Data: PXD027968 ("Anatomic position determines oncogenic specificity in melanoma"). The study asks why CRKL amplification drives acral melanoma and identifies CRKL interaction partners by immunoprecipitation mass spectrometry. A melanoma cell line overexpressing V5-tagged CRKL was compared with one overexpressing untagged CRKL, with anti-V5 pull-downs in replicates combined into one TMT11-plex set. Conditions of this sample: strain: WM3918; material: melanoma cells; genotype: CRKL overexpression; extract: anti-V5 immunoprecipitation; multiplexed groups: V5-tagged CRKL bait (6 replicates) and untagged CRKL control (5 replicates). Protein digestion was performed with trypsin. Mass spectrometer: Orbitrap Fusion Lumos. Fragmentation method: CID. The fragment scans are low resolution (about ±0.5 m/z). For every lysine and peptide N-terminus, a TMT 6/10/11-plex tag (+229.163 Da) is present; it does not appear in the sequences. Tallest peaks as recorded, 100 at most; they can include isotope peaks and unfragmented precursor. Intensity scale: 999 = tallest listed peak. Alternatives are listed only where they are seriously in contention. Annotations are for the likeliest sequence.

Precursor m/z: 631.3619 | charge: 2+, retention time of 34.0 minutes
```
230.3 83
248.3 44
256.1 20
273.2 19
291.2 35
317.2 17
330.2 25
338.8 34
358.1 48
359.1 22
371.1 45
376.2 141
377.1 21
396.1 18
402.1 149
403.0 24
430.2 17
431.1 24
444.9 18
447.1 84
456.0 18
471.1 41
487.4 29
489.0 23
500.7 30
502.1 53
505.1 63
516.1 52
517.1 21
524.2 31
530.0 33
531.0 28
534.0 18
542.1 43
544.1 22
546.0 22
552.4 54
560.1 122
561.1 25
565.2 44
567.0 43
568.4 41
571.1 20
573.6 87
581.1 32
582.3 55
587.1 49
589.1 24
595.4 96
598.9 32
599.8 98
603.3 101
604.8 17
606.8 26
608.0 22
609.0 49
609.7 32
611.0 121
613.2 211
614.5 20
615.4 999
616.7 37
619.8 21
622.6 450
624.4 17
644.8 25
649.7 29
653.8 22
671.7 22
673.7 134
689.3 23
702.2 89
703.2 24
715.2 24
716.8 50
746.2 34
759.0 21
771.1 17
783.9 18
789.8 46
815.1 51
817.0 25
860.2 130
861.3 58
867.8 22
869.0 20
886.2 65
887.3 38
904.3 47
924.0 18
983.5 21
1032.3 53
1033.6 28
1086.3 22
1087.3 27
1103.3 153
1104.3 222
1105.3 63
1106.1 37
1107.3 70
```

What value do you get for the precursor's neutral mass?
(m/z − 1.00728) × 2 = 1260.709 Da.

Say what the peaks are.
622.6	precursor-H2O++
402.1	b2
376.2	y1
860.2	y6
560.1	y3
702.2	b5
447.1	y2
886.2	b7
861.3	y6 13C
516.1	b3
815.1	b6
358.1	y1-H2O
887.3	b7 13C
561.1	y3 13C
403.0	b2 13C
703.2	b5 13C
689.3	y4
517.1	b3 13C
377.1	y1 13C

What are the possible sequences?
GDNGELAK
Confidence: 0.98

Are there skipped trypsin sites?
No site was missed.

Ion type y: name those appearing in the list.
y1, y2, y3, y4 and y6.